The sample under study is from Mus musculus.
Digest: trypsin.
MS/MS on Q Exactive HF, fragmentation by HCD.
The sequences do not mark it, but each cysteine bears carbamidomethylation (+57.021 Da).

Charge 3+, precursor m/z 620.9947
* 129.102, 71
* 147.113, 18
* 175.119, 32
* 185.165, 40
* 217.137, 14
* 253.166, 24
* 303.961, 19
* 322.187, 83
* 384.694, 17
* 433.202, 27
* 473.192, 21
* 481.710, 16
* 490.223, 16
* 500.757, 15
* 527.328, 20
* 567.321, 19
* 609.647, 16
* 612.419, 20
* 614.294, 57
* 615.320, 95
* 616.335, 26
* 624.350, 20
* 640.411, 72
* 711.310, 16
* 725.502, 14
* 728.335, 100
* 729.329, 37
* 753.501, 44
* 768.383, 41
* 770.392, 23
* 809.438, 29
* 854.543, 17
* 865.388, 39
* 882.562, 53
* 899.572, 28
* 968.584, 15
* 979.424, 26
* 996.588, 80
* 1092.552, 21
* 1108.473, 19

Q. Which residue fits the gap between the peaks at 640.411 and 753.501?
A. That is a gap of 113.090, so it matches leucine or isoleucine (L/I) (residue mass 113.084).

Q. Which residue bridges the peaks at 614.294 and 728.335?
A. They sit 114.041 apart, and that matches asparagine (N) (residue mass 114.043).

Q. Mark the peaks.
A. {"y1": 175.119, "y2": 322.187, "y4": 614.294, "y5": 728.335, "y6": 865.388, "y6^2": 433.202, "y7": 979.424, "y7^2": 490.223, "y8": 1108.473, "b5": 527.328, "b6": 640.411, "b7": 753.501, "b9": 996.588, "b10^2": 567.321, "b11^2": 624.350, "b13^2": 770.392, "y5-NH3": 711.310, "y7-NH3^2": 481.710, "b2-NH3": 253.166, "a6": 612.419, "a7": 725.502, "a9": 968.584, "parent-NH3^3": 615.320}

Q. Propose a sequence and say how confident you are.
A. LRVTGLLENHNYEFR (prob. 0.99)

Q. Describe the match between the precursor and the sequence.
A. The expected m/z is 620.9954, making the error -1.1 ppm.

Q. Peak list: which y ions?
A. y1, y2, y4, y5, y6, y7 and y8.